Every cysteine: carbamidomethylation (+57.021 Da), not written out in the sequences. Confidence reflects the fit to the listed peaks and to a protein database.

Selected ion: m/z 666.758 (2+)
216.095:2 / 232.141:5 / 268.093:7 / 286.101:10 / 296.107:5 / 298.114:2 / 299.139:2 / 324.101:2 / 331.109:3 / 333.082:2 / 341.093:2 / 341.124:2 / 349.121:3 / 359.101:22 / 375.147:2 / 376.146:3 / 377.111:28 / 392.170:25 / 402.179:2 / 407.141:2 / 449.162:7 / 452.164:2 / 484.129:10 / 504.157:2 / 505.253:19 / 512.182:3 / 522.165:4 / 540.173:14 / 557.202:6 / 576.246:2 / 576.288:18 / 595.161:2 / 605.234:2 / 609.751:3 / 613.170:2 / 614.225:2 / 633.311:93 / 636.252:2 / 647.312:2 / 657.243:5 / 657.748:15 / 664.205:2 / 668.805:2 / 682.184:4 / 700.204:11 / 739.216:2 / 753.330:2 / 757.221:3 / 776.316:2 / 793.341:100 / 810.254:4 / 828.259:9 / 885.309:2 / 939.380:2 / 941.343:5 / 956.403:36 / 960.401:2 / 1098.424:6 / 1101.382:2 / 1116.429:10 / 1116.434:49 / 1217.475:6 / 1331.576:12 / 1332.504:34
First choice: DTCYCGAICGR
How sure: confident, 99%
Could also be: none found
Modifications: only the fixed ones
Formula: C51H81N17O19S3
Monoisotopic mass: 1331.5057 Da
Intensity explained: 83%
Cleavages seen: 9 of 10
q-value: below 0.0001
Measured neutral mass: 1331.501 Da
Order not fixed by the main ion series: G10-R11
Peak identities: 232.14 (y_2); 296.11 (int(CY-28)); 324.10 (int(CY)); 349.12 (a_3); 359.10 (b_3-18); 375.15 (y_3-17); 377.11 (b_3); 392.17 (y_3); 402.18 (int(CGAI)); 484.13 (int(CYC)); 505.25 (y_4); 512.18 (a_4); 522.17 (b_4-18); 540.17 (b_4); 576.29 (y_5); 633.31 (y_6); 657.75 (parent-18^2); 682.18 (b_5-18); 700.20 (b_5); 739.22 (b_6-18); 757.22 (b_6); 776.32 (y_7-17); 793.34 (y_7); 810.25 (b_7-18); 828.26 (b_7); 939.38 (y_8-17); 941.34 (b_8); 956.40 (y_8); 1101.38 (b_9); 1116.43 (y_9); 1217.48 (y_10); 1332.50 (parent)

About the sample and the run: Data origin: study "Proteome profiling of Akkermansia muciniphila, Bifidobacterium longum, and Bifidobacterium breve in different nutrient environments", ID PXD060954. The sample was taken from Akkermansia muciniphila ATCC BAA-835. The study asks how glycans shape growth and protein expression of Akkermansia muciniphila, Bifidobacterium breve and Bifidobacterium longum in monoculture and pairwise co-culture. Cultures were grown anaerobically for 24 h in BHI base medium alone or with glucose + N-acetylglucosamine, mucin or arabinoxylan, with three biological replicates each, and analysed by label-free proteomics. Experimental condition: strain: ATCC BAA-835; treatment: monoculture; medium: BHI base medium; material: cell pellet; time: 24 h. Proteins were cut into peptides with trypsin. The experiment used timsTOF Pro as its mass spectrometer.